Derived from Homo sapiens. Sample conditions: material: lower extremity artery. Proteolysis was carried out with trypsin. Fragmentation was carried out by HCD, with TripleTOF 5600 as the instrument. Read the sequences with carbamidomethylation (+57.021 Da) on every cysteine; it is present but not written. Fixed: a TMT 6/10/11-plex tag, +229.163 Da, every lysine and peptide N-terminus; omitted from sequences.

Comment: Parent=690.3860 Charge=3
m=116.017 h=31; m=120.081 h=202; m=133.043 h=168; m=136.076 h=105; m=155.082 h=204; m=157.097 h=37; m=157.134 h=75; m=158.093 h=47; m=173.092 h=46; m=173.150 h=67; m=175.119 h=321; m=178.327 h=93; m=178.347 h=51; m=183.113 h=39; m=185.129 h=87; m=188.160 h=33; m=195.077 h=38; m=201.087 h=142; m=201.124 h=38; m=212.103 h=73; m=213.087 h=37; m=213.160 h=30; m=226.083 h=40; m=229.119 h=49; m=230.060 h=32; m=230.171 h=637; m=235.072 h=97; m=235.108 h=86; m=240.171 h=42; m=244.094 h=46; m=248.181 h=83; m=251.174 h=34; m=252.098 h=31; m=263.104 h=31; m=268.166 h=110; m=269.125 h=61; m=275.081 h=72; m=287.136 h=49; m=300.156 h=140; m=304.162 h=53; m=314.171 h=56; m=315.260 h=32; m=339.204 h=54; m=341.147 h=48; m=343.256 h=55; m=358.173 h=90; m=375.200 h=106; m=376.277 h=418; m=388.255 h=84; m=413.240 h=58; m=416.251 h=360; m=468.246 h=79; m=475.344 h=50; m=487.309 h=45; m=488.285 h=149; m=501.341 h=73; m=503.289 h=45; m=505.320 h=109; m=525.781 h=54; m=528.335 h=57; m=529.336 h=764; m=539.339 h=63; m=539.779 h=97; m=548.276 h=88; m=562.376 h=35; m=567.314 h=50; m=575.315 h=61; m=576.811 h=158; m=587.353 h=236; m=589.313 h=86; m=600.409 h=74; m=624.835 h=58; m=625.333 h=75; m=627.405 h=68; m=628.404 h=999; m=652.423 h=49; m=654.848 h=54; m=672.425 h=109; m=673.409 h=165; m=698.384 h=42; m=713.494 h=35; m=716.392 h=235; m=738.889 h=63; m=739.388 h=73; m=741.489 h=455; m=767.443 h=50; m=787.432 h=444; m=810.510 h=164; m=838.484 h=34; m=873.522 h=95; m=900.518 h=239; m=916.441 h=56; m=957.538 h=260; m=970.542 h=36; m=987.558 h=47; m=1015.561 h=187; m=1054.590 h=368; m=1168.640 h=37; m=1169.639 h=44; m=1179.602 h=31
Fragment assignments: 133.043: Imm-C(cam) | 155.082: PG internal | 157.134: LA-CO internal | 158.093: y1-NH3 | 173.092: AE-CO internal | 175.119: y1 | 185.129: LA internal | 201.087: AE internal | 201.124: EV-CO internal | 212.103: NP internal | 213.160: LV internal | 229.119: EV internal | 230.171: cleaved tag | 268.166: PGL internal | 269.125: NPG internal | 275.081: CN internal | 287.136: y2-NH3 | 300.156: AEV internal | 304.162: y2 | 314.171: LAE internal | 339.204: PGLA internal | 358.173: y3-NH3 | 375.200: y3 | 388.255: a1 | 413.240: LAEV internal | 416.251: b1 | 468.246: PGLAE internal | 488.285: y4 | 501.341: a2 | 529.336: b2 | 567.314: PGLAEV internal | 587.353: y5 | 600.409: a3 | 628.404: b3 | 698.384: y6-H2O | 713.494: a4 | 716.392: y6 | 741.489: b4 | 787.432: y7 | 900.518: y8 | 957.538: y9 | 1015.561: b6 | 1054.590: y10 | 1168.640: y11 | 1169.639: b8
Proposed sequence: WLVLCNPGLAEVIAER [0.99]
Modified residues: only the fixed ones; Chemical formula: C91[13C]4H154N23[15N]O25S; Monoisotopic mass: 2068.1342 Da; Precursor error: +0.9 ppm; Explained intensity: 67%; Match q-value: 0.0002; Organism: Homo sapiens; Observed mass: 2068.136 Da